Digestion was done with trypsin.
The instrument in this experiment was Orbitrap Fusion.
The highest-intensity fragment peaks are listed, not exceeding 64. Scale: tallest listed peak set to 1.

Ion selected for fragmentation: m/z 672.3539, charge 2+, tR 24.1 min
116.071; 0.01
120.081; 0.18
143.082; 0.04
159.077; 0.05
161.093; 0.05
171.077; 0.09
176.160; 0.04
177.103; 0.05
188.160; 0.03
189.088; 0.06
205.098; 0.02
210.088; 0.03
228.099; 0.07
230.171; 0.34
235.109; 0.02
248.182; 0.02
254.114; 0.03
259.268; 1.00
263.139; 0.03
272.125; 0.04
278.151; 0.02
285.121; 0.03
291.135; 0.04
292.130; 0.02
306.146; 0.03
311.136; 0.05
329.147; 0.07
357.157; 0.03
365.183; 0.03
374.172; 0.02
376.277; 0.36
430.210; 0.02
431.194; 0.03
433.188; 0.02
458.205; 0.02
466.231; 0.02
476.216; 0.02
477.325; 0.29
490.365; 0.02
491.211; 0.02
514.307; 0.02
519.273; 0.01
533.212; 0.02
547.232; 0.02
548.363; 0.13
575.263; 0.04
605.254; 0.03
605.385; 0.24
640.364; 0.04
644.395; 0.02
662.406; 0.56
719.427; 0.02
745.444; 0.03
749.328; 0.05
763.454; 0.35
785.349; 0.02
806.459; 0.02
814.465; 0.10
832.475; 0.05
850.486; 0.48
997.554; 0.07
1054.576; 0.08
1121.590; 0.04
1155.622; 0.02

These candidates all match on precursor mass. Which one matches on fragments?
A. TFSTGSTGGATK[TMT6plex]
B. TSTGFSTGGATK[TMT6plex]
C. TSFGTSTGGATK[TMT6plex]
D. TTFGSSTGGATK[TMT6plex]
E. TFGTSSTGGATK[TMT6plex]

Final answer: B, TSTGFSTGGATK[TMT6plex]. Looking at matched b and y ions, we get 7 for A, 11 for B, 9 for C, 7 for D and 8 for E.

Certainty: confident
Peak identities: y1 = 376.277, y2 = 477.325, y3 = 548.363, y4 = 605.385, y5 = 662.406, y6 = 763.454, y7 = 850.486, y8 = 997.554, y9 = 1054.576, y10 = 1155.622, b2 = 189.088, y5-H2O = 644.395, y6-H2O = 745.444, y7-H2O = 832.475, b2-H2O = 171.077, b3-H2O = 272.125, b4-H2O = 329.147, b5-H2O = 476.216, a2 = 161.093, internal-TG = 159.077, internal-GF-CO = 177.103, internal-GF = 205.098, internal-FS = 235.109, internal-GFS = 292.130, internal-TGF = 306.146, immonium F = 120.081, whole tag = 230.171